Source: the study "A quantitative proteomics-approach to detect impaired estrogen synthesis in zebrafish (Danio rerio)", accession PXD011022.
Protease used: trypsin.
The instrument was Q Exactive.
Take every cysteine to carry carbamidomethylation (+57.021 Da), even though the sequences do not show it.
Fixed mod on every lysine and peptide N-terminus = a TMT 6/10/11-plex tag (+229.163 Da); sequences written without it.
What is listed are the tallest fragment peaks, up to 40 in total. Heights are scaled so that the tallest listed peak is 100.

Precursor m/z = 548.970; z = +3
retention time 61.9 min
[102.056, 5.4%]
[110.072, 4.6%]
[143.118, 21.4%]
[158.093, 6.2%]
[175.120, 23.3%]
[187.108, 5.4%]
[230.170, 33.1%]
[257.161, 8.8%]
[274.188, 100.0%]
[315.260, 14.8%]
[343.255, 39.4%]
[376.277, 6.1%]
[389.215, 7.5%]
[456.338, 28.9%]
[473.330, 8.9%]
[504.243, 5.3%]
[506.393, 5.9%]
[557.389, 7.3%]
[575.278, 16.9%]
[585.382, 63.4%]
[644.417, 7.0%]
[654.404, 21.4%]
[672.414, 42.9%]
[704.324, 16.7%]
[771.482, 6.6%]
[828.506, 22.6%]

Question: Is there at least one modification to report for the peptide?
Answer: No, none.

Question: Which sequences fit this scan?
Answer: ILESVGIEADDVR
Assignment confidence: secure
Next best: n/a

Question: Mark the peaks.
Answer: 274.19 -> y2 | 585.38 -> b3 | 672.41 -> b4 | 343.26 -> b1 | 230.17 -> whole tag | 456.34 -> b2 | 175.12 -> y1 | 828.51 -> b6 | 654.40 -> b4-H2O | 575.28 -> y5 | 704.32 -> y6 | 315.26 -> a1 | 257.16 -> y2-NH3 | 389.22 -> y3 | 557.39 -> a3 | 644.42 -> a4 | 771.48 -> b5 | 158.09 -> y1-NH3 | 102.06 -> E immonium | 187.11 -> SV internal | 504.24 -> y4

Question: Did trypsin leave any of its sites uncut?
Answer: No.

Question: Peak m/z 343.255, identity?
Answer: m/z 343.255 is assigned as b1, that is, the first residue (I), charge 1+.

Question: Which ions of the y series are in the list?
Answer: y1, y2, y3, y4, y5 and y6.

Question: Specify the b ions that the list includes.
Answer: b1, b2, b3, b4, b5 and b6.